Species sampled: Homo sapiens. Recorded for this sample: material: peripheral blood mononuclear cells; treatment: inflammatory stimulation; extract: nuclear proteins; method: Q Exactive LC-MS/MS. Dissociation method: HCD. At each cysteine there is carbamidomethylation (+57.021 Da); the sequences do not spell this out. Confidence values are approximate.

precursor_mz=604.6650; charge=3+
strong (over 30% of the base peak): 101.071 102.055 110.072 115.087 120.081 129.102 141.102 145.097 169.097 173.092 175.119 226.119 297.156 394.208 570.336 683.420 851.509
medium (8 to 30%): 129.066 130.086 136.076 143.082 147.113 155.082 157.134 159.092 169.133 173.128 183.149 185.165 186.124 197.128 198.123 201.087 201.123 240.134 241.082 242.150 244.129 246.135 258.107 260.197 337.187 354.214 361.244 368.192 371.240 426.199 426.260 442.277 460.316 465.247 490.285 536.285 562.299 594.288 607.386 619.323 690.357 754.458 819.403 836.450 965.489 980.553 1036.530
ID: AAPQPAPAQEPAIQAPVR
Probability: 0.99
Calculated monoisotopic mass: 1810.9690 Da
Share of listed intensity explained: 44%
Bond coverage: 13 of 17
From protein: AP2-associated protein kinase 1 (AAK1, Q2M2I8)
Position in protein: 581-598
Organism: Homo sapiens
Residues whose order the peaks leave open: P7-Q9, P16-V17
Explained peaks:
mz,ion
175.119,y1
371.240,y3
186.124,y3++
442.277,y4
570.336,y5
683.420,y6
754.458,y7
851.509,y8
426.260,y8++
980.553,y9
143.082,b2
240.134,b3
368.192,b4
465.247,b5
536.285,b6
354.214,y3-NH3
115.087,a2
297.156,APQ internal
337.187,PAPA internal
394.208,APQP internal
426.199,PAQE internal
562.299,PQPAPA internal
594.288,PAPAQE internal
101.071,immonium Q
102.055,immonium E